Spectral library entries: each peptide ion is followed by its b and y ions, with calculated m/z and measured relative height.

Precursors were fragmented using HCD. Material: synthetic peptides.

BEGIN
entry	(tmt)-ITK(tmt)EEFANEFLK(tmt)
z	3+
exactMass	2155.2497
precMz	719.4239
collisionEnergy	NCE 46
MZ           Int.         annotation
======================================
343.254      370          b1
376.276      999          y1
401.284      70           b3++
444.302      160          b2
465.805      190          b4++
489.360      330          y2
530.326      519          b5++
603.860      250          b6++
636.428      240          y3
639.379      170          b7++
696.400      310          b8++
760.922      110          b9++
765.471      90           y4
801.560      40           b3
879.514      100          y5
907.509      30           y11++
930.602      70           b4
950.551      70           y6
1059.645     90           b5
1097.619     40           y7
1206.714     40           b6
1226.662     30           y8
1355.704     20           y9
1391.793     30           b8
END

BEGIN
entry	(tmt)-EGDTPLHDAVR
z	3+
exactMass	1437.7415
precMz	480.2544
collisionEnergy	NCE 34
MZ           Int.         annotation
======================================
175.119      999          y1
274.187      20           y2
299.159      599          y5++
345.224      310          y3
355.701      50           y6++
359.213      40           b1
404.227      170          y7++
416.234      50           b2
454.751      140          y8++
460.251      509          y4
490.256      30           b7++
531.261      649          b3
547.769      80           b8++
583.288      40           b9++
632.309      619          b4
710.394      140          y6
729.362      20           b5
807.447      70           y7
842.446      140          b6
END

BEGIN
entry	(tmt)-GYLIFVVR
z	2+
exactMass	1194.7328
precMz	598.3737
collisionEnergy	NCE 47
MZ           Int.         annotation
======================================
175.119      849          y1
274.187      80           y2
287.192      200          b1
373.256      70           y3
450.255      539          b2
520.324      80           y4
563.339      999          b3
633.408      50           y5
676.423      789          b4
746.492      40           y6
823.492      250          b5
909.556      40           y7
922.560      40           b6
END

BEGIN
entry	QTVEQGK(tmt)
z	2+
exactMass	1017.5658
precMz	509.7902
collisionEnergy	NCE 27
MZ           Int.         annotation
======================================
230.114      160          b2
329.182      150          b3
376.276      120          y1
433.297      999          y2
458.225      100          b4
561.356      539          y3
690.398      490          y4
789.467      390          y5
END

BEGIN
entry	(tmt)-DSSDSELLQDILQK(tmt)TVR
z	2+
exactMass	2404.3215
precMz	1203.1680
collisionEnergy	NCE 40
MZ           Int.         annotation
======================================
175.119      330          y1
345.197      529          b1
375.235      70           y3
432.229      240          b2
519.261      80           b3
634.288      999          b4
721.320      210          b5
732.493      150          y4
850.363      669          b6
860.552      80           y5
963.447      460          b7
973.636      130          y6
1076.531     170          b8
1086.720     649          y7
1201.747     160          y8
1204.589     70           b9
1319.616     210          b10
1329.805     160          y9
1442.889     170          y10
1772.048     90           y13
END

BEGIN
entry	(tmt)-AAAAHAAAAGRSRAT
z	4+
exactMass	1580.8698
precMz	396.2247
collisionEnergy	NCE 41
MZ           Int.         annotation
======================================
120.066      30           y1
301.207      240          b1
326.192      150          b5++
347.204      20           y3
356.860      30           y11+++
359.701      10           y7++
361.711      90           b6++
372.244      689          b2
395.220      30           y8++
397.230      60           b7++
430.738      130          y9++
432.748      10           b8++
434.236      60           y4
443.282      999          b3
466.257      260          y10++
514.319      599          b4
534.786      20           y11++
570.305      10           y12++
696.395      10           b13++
END

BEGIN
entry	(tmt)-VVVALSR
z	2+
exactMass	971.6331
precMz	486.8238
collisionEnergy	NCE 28
MZ           Int.         annotation
======================================
175.119      999          y1
262.151      60           y2
329.239      569          b1
375.235      20           y3
428.307      220          b2
446.272      80           y4
527.375      140          b3
545.341      80           y5
598.413      250          b4
644.409      250          y6
711.497      240          b5
798.529      180          b6
END

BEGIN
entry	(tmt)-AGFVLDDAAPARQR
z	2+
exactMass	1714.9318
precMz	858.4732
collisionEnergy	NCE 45
MZ           Int.         annotation
======================================
175.119      470          y1
301.207      629          b1
303.178      220          y2
358.229      809          b2
385.225      40           y7++
442.738      40           y8++
459.279      30           y3
505.297      999          b3
604.366      559          b4
627.369      50           y5
717.450      150          b5
769.443      170          y7
832.477      220          b6
884.470      60           y8
947.504      380          b7
1018.541     90           b8
1089.578     30           b9
END

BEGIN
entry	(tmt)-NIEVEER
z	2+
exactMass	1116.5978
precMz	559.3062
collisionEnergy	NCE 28
MZ           Int.         annotation
======================================
175.119      380          y1
304.162      999          y2
344.213      80           b1
457.297      70           b2
532.273      130          y4
586.340      230          b3
661.315      50           y5
685.408      120          b4
774.399      40           y6
814.451      749          b5
943.493      230          b6
END

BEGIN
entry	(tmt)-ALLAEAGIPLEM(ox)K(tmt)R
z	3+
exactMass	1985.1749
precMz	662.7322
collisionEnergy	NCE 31
MZ           Int.         annotation
======================================
175.119      160          y1
266.692      50           y2++
301.207      290          b1
340.210      150          y3++
404.731      20           y4++
414.291      310          b2
509.799      400          y6++
527.375      260          b3
566.341      40           y7++
594.852      50           y8++
630.371      330          y9++
694.892      70           y10++
727.455      500          b5
730.411      160          y11++
786.953      150          y12++
798.492      170          b6
843.495      190          y13++
855.514      999          b7
906.539      110          b13++
921.539      30           y5
968.598      539          b8
1018.592     390          y6
1178.735     20           b10
1307.777     50           b11
END

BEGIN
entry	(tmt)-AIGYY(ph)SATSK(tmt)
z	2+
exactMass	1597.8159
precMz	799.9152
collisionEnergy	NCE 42
MZ           Int.         annotation
======================================
301.207      999          b1
376.276      270          y1
414.291      320          b2
463.308      260          y2
471.313      220          b3
564.355      140          y3
634.376      120          b4
635.393      110          y4
722.425      90           y5
877.406      40           b5
964.438      20           b6
965.454      30           y6
1035.475     10           b7
1185.539     30           y8
1298.623     10           y9
END

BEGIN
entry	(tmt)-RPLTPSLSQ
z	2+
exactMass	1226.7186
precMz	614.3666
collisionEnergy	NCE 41
MZ           Int.         annotation
======================================
147.076      939          y1
234.108      869          y2
347.193      30           y3
349.232      210          b4++
386.271      609          b1
397.758      90           b5++
434.225      20           y4
441.274      999          b6++
483.324      50           b2
497.816      250          b7++
531.277      120          y5
541.332      170          b8++
596.408      80           b3
632.325      20           y6
697.456      150          b4
794.509      30           b5
842.462      20           y8
881.541      480          b6
994.625      70           b7
1081.657     40           b8
END